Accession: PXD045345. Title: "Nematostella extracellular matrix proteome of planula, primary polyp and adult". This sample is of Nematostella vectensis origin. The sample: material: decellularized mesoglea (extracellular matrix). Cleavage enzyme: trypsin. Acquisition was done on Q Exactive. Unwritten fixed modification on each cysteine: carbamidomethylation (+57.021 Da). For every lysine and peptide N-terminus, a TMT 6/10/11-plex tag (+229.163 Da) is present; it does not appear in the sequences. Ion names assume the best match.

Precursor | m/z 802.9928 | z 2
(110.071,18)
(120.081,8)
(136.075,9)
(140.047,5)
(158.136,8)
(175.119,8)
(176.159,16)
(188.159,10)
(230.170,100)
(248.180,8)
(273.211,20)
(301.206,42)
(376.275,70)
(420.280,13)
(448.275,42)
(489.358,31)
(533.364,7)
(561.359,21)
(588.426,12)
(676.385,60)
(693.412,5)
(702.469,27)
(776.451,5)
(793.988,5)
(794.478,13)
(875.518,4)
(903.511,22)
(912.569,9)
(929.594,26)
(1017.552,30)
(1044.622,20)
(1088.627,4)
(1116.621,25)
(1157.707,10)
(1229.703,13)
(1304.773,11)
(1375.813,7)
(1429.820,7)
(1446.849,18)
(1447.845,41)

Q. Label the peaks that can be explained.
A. 120.081: imm. F; 230.170: whole tag; 273.211: a1; 301.206: b1; 376.275: y1; 420.280: a2; 448.275: b2; 489.358: y2; 533.364: a3; 561.359: b3; 588.426: y3; 676.385: b4; 702.469: y4; 793.988: precursor-H2O++; 794.478: precursor-NH3++; 875.518: a6; 903.511: b6; 912.569: y6-NH3; 929.594: y6; 1017.552: b7; 1044.622: y7; 1088.627: a8; 1116.621: b8; 1157.707: y8; 1229.703: b9; 1304.773: y9

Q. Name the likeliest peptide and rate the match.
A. AFIDQVNVIK (99%)

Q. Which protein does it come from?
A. Fibronectin type-III domain-containing protein (NEMVEDRAFT_v1g242265, A7S1W3), residues 1502 to 1511.

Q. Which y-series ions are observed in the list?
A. y1, y2, y3, y4, y6, y7, y8 and y9.

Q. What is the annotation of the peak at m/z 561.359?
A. The identity of the m/z 561.359 peak is b3: the first 3 residues (AFI), charge 1+.

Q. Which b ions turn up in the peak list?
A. b1, b2, b3, b4, b6, b7, b8 and b9.